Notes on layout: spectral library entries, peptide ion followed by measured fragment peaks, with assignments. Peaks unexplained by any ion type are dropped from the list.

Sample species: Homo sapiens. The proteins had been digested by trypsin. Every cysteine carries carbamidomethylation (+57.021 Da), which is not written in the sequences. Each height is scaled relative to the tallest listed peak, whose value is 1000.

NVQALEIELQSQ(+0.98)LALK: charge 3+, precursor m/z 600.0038
• 129.103 [628] [y1-H2O]
• 130.086 [461] [y1-NH3]
• 147.113 [867] [y1]
• 186.124 [1000] [a2]
• 260.197 [368] [y2]
• 342.176 [464] [b3]
• 413.214 [807] [b4]
• 444.319 [382] [y4]
• 655.338 [829] [b6]
• 660.394 [968] [y6]
• 771.424 [354] [y7-NH3]
• 788.456 [794] [y7]
• 901.544 [531] [y8]
Reliability: 0.95